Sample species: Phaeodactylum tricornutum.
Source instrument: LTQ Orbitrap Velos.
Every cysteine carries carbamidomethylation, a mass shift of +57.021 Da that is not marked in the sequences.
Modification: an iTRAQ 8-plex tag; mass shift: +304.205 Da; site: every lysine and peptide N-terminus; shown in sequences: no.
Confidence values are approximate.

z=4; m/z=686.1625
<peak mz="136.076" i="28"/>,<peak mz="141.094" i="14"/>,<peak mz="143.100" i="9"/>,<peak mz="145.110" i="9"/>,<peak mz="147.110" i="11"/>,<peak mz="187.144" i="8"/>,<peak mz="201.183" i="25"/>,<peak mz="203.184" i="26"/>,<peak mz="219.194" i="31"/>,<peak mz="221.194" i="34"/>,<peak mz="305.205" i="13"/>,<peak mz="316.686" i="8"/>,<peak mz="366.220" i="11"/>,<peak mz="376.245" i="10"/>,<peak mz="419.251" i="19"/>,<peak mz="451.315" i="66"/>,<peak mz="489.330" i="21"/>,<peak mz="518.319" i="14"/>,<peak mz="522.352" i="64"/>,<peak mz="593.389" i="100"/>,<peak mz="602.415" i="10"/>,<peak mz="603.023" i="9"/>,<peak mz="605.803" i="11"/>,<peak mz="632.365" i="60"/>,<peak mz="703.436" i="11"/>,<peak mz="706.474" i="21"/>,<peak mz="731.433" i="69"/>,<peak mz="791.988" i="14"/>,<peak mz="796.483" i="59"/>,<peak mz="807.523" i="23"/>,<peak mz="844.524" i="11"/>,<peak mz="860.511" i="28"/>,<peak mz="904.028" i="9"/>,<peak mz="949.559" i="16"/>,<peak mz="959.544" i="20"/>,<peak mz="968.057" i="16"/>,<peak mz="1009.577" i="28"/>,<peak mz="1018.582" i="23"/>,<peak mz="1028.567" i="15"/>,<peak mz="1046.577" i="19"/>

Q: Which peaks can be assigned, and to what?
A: 419.251: b(1); 451.315: y(1); 518.319: b(2); 522.352: y(2); 593.389: y(3); 632.365: b(4); 703.436: a(5); 706.474: y(4); 731.433: b(5); 791.988: y(9)++; 796.483: b(10)++; 807.523: y(5); 844.524: b(6); 860.511: b(11)++; 904.028: b(12)++; 949.559: y(12)++; 959.544: b(7); 968.057: b(13)++; 1009.577: b(14)-H2O++; 1018.582: b(14)++; 1028.567: b(8)-H2O; 1046.577: b(8)

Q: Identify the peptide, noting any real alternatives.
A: NVGGVLDSLKQSQTIAAK
Posterior probability: 99%

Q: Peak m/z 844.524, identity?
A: Identity of m/z 844.524: b(6) - the first 6 residues (NVGGVL), charge 1+.

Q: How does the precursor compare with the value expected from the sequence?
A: Using the theoretical m/z of 686.1627, one obtains an error of -0.2 ppm.

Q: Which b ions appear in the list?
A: b1, b2, b4, b5, b6, b7, b8, b10, b11, b12, b13 and b14.

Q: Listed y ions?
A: y1, y2, y3, y4, y5, y9 and y12.